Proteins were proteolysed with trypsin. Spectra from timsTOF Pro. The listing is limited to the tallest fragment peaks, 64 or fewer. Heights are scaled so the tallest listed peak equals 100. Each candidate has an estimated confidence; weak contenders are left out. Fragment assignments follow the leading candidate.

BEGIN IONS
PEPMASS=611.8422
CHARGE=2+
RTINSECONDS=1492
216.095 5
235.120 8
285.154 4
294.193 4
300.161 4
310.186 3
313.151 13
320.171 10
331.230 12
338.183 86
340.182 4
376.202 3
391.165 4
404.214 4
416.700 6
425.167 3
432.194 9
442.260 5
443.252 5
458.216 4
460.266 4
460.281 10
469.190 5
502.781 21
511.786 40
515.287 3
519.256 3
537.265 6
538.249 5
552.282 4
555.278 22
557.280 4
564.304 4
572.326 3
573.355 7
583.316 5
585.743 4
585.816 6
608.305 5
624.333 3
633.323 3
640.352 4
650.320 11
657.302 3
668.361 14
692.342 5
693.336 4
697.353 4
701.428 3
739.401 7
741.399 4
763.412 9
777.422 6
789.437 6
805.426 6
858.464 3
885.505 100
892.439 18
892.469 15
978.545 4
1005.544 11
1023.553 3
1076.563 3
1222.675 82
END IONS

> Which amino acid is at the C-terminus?
Lysine, K.

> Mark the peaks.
{"HP internal": 235.120, "a3": 310.186, "PSQ internal": 313.151, "b3-H2O": 320.171, "y3": 331.230, "b3": 338.183, "y4-H2O": 442.260, "y8++": 443.252, "y4": 460.281, "y9-H2O++": 502.781, "y9++": 511.786, "PSQIE internal": 555.278, "y5": 573.355, "b6": 650.320, "PSQIEI internal": 668.361, "y6": 701.428, "b7": 763.412, "y8": 885.505, "b8": 892.439, "b9": 1005.544, "b10": 1076.563, "precursor": 1222.675}

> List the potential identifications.
SLHPSQIEIAK
Confidence in the match: 99%

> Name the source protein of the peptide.
Citrate lyase beta subunit (CCNA_03094, A0A0H3CAR4), residues 277 to 287.

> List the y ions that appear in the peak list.
y3, y4, y5, y6, y8 and y9.